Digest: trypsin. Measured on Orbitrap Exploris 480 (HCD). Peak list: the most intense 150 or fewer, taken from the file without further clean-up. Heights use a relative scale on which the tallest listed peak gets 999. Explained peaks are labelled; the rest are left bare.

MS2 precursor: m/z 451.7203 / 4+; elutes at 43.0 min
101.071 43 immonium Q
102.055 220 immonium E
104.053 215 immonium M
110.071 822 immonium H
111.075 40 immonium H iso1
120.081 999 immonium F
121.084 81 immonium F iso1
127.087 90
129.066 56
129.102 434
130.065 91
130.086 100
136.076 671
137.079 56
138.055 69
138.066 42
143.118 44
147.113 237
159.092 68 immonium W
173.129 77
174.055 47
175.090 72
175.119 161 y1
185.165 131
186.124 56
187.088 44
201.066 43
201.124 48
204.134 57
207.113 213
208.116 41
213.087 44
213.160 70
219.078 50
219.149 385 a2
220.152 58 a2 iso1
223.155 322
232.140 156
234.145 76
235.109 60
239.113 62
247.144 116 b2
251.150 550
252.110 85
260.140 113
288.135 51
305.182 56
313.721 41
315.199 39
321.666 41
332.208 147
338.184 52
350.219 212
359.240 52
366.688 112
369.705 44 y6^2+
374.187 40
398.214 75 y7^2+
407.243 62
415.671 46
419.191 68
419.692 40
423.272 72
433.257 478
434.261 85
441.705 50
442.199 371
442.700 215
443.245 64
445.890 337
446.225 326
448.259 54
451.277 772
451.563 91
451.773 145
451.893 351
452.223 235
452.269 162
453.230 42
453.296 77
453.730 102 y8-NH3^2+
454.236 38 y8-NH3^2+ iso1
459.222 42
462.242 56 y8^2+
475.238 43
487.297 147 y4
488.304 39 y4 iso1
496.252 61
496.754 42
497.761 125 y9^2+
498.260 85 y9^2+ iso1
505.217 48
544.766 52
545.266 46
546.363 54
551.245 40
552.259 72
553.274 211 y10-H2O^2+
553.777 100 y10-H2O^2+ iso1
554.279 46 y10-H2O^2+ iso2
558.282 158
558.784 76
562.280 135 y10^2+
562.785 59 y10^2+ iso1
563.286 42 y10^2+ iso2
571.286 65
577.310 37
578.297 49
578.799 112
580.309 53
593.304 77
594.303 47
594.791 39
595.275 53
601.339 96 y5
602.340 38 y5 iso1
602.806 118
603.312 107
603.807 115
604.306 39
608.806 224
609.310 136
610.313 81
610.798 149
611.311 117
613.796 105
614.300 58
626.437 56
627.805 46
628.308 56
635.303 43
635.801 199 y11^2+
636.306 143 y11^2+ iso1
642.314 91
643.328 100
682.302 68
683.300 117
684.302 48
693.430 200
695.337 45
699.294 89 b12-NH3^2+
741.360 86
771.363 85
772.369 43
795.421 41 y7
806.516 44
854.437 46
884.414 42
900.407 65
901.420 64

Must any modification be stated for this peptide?
Modified: yes (oxidation on M5).

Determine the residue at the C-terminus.
R (arginine).

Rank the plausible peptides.
1. FVTWM(+15.99)EAQGHNPSKR (prob. 99%)